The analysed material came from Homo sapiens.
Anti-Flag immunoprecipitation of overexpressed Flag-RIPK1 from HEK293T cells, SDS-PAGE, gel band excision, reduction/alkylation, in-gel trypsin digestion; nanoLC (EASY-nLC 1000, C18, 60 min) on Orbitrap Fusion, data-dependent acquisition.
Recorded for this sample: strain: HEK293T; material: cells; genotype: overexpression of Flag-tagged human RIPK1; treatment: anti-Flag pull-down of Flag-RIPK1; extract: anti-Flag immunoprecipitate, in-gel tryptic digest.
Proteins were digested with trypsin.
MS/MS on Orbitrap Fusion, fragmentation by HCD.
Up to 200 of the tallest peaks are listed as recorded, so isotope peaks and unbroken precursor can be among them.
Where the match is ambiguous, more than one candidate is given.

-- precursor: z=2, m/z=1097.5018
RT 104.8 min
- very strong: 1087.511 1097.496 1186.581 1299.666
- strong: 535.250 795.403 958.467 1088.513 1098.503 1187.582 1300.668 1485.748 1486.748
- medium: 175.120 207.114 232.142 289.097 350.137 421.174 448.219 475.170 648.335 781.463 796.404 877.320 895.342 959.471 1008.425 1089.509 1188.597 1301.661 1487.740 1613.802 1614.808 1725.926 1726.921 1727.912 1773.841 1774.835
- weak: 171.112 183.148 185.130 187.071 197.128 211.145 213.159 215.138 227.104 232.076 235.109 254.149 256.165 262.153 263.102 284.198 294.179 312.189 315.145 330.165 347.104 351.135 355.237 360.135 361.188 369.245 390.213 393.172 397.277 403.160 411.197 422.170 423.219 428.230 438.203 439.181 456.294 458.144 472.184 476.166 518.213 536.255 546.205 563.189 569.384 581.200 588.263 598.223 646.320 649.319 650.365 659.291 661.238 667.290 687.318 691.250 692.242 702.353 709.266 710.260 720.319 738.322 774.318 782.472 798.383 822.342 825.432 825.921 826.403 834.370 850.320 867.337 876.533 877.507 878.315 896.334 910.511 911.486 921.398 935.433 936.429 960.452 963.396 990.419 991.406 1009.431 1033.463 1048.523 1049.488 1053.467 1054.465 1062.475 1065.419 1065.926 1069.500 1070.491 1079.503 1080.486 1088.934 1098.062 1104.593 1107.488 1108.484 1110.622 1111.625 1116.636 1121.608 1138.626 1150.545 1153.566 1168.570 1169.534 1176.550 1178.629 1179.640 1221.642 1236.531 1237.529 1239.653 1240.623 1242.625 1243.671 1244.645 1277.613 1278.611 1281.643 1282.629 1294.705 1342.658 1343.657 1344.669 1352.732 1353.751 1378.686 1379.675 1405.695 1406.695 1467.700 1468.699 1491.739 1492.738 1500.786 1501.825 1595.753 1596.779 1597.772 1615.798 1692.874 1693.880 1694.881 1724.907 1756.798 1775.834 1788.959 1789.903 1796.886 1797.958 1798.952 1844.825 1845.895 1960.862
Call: SFDAC(+57.02)QWLVEYFISSEGR
Reliability: 0.99
Chemical formula: C99H140N24O31S; Precursor mass error: +2.4 ppm; Intensity explained: 60%; Cleavages seen: 16 of 17; Taxon: Homo sapiens; Neutral mass: 2192.989 Da; Stretches of unproven order: S1-F2
Annotated peaks: y1 at 175.120 | internal DA at 187.071 | a2 at 207.114 | internal AC(+57.02) at 232.076 | y2 at 232.142 | b2 at 235.109 | internal FD at 263.102 | internal C(+57.02)Q at 289.097 | internal QW at 315.145 | internal DAC(+57.02) at 347.104 | b3 at 350.137 | internal AC(+57.02)Q at 360.135 | y3 at 361.188 | b4-H2O at 403.160 | b4 at 421.174 | internal QWL at 428.230 | y4 at 448.219 | y5 at 535.250 | y5+i at 536.255 | b5 at 581.200 | internal C(+57.02)QWL at 588.263 | y6 at 648.335 | b6-H2O at 691.250 | b6-NH3 at 692.242 | b6 at 709.266 | y7 at 795.403 | y7+i at 796.404 | b7 at 895.342 | y8 at 958.467 | y8+i at 959.471 | b8-H2O at 990.419 | b8-NH3 at 991.406 | b8 at 1008.425 | b8+i at 1009.431 | y9-H2O at 1069.500 | y9 at 1087.511 | y9+i at 1088.513 | y9+2i at 1089.509 | y10-H2O at 1168.570 | y10 at 1186.581 | y10+i at 1187.582 | y11-NH3 at 1282.629 | y11 at 1299.666 | y11+i at 1300.668 | y11+2i at 1301.661 | y12 at 1485.748 | y12+i at 1486.748 | y12+2i at 1487.740 | y13-NH3 at 1596.779 | y13-NH3+i at 1597.772 | y13 at 1613.802 | y13+i at 1614.808 | y13+2i at 1615.798 | y14-NH3 at 1756.798 | y14 at 1773.841 | y14+i at 1774.835 | y14+2i at 1775.834